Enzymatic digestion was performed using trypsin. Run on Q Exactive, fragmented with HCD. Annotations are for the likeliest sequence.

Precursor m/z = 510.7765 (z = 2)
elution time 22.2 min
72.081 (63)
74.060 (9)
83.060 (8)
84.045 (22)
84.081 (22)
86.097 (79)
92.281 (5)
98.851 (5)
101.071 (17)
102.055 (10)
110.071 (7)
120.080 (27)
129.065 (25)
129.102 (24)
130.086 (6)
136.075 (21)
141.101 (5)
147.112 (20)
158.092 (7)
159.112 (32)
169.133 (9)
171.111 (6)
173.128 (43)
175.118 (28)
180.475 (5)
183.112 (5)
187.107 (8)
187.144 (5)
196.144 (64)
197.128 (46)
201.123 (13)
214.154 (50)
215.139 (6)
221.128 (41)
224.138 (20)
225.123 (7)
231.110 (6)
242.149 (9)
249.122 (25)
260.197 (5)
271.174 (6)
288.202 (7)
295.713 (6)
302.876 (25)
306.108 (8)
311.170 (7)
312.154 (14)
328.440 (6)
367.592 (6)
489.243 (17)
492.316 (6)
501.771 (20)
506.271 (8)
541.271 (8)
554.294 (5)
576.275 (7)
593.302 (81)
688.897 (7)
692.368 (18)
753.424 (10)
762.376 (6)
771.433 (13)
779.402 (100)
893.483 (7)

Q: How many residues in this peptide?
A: Peptide length = 8 residues.

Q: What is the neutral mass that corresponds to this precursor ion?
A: Take the m/z, subtract 1.00728, multiply what remains by 2, and you get 1019.538 Da.

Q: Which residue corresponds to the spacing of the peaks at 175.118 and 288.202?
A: The step is 113.084; leucine or isoleucine (L/I) has residue mass 113.084 and matches it.

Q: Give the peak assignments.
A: [(175.118, "y1"), (288.202, "y2"), (506.271, "y3"), (593.302, "y4"), (692.368, "y5"), (779.402, "y6"), (242.149, "b2"), (158.092, "y1-NH3"), (271.174, "y2-NH3"), (489.243, "y3-NH3"), (576.275, "y4-NH3"), (762.376, "y6-NH3"), (224.138, "b2-H2O"), (225.123, "b2-NH3"), (311.170, "b3-H2O"), (312.154, "b3-NH3"), (101.071, "a1"), (214.154, "a2"), (501.771, "prec-H2O++"), (159.112, "int(SV-CO)"), (173.128, "int(IS-CO)"), (183.112, "int(IS-H2O)"), (187.107, "int(SV)"), (201.123, "int(IS)"), (306.108, "int(SW(diox))"), (72.081, "Imm-V"), (84.045, "Imm-Q-NH3"), (86.097, "Imm-L/I")]

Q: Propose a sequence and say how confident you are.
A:
1) QISVSW(diox)LR - 90%

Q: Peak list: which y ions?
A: y1, y2, y3, y4, y5 and y6.

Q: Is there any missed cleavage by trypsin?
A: There are none.

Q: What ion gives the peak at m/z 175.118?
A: The ion observed at m/z 175.118 is y1. It represents the last residue (R), charge 1+.